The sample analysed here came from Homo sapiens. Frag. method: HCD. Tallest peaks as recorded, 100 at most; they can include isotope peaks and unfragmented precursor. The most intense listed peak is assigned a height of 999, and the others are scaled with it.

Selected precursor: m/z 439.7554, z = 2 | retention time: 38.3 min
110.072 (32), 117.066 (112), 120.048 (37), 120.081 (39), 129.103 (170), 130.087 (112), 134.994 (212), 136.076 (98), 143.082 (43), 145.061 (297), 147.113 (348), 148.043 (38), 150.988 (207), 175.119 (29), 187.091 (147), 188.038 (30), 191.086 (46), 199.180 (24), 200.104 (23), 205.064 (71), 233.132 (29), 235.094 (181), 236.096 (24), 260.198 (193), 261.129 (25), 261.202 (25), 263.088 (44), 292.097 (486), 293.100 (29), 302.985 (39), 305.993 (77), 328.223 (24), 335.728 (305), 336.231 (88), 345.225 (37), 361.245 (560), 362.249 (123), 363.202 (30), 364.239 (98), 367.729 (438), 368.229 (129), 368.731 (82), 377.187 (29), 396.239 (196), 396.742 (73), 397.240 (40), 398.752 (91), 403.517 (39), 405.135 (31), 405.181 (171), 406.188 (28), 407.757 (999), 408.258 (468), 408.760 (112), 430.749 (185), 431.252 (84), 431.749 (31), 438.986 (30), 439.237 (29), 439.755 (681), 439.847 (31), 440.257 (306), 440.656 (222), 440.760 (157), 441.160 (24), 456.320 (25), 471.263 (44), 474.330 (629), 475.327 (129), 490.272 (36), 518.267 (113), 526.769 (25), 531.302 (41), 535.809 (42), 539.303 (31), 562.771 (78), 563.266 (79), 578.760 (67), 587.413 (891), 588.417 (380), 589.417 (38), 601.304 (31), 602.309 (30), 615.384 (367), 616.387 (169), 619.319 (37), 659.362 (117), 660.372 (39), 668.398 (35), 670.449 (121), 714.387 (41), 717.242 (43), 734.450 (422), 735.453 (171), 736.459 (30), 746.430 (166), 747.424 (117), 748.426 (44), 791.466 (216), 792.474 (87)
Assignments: 407.76 (precursor-CH4SO^2+), 587.41 (y5), 439.76 (precursor^2+), 474.33 (y4), 361.25 (y3), 292.10 (b3), 408.26 (precursor-CH4SO^2+ isotope), 367.73 (y6^2+), 734.45 (y6), 588.42 (y5 isotope), 147.11 (y1), 440.26 (precursor^2+ isotope), 335.73 (y6-CH4SO^2+), 145.06 (b2), 791.47 (y7), 396.24 (y7^2+), 260.20 (y2), 430.75 (precursor-H2O^2+), 405.18 (b4), 735.45 (y6 isotope), 129.10 (y1-H2O), 440.76 (precursor^2+ 2nd isotope), 368.23 (y6^2+ isotope), 362.25 (y3 isotope), 670.45 (y6-CH4SO), 518.27 (b5), 130.09 (y1-NH3), 408.76 (precursor-CH4SO^2+ 2nd isotope), 117.07 (a2), 364.24 (y7-CH4SO^2+), 336.23 (y6-CH4SO^2+ isotope), 792.47 (y7 isotope), 431.25 (precursor-H2O^2+ isotope), 368.73 (y6^2+ 2nd isotope), 396.74 (y7^2+ isotope), 205.06 (internal GM(ox)), 714.39 (b7-H2O), 397.24 (y7^2+ 2nd isotope), 589.42 (y5 2nd isotope), 619.32 (b6), 490.27 (a5), 668.40 (b7-CH4SO), 601.30 (b6-H2O), 736.46 (y6 2nd isotope), 233.13 (internal M(ox)I-CO), 293.10 (b3 isotope), 377.19 (a4), 406.19 (b4 isotope), 456.32 (y4-H2O), 261.20 (y2 isotope), 261.13 (internal M(ox)I), 328.22 (internal ILT)
Rank 1: SGM(ox)ILTLK (confidence 99%)
Modifications: oxidation on M3
Precursor error: +2.2 ppm
Explained intensity: 75%
Backbone bonds with an ion: 7 of 7
From protein: Zinc phosphodiesterase ELAC protein 2 (ELAC2, Q9BQ52)
Organism: Homo sapiens
Observed mass: 877.496 Da